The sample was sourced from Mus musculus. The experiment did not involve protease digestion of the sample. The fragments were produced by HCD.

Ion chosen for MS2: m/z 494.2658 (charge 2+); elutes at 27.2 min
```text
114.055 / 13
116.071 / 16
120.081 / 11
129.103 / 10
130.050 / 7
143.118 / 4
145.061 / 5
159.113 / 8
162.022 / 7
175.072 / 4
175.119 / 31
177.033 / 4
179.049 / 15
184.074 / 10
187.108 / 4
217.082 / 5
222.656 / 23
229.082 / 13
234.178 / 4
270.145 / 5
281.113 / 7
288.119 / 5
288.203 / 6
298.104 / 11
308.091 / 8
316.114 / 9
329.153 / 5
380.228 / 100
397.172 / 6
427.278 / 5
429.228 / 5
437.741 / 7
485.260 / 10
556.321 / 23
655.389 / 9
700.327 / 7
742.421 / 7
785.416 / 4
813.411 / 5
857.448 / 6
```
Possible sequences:
- (+42.01)-ADSVERLR	0.99
Modifications: acetylation on the N-terminus
Monoisotopic mass: 986.5145 Da
Error: +2.6 ppm
Matched intensity: 66%
From protein: Ubiquitin-like modifier-activating enzyme 5 (Uba5, Q8VE47)
Protein positions: 2-9
Precursor neutral mass: 986.517 Da
Peak assignments:
```text
114.055 / 13 (b1)
116.071 / 16 (?)
120.081 / 11 (?)
129.103 / 10 (?)
130.050 / 7 (?)
143.118 / 4 (?)
145.061 / 5 (?)
159.113 / 8 (int SV-CO)
162.022 / 7 (?)
175.072 / 4 (?)
175.119 / 31 (y1)
177.033 / 4 (?)
179.049 / 15 (?)
184.074 / 10 (?)
187.108 / 4 (int SV)
217.082 / 5 (?)
222.656 / 23 (?)
229.082 / 13 (b2)
234.178 / 4 (?)
270.145 / 5 (?)
281.113 / 7 (?)
288.119 / 5 (a3)
288.203 / 6 (y2)
298.104 / 11 (b3-H2O)
308.091 / 8 (?)
316.114 / 9 (b3)
329.153 / 5 (?)
380.228 / 100 (y6 2+)
397.172 / 6 (b4-H2O)
427.278 / 5 (y3-NH3)
429.228 / 5 (y7-NH3 2+)
437.741 / 7 (y7 2+)
485.260 / 10 (parent-H2O 2+)
556.321 / 23 (y4-NH3)
655.389 / 9 (y5-NH3)
700.327 / 7 (b6)
742.421 / 7 (y6-NH3)
785.416 / 4 (a7)
813.411 / 5 (b7)
857.448 / 6 (y7-NH3)
```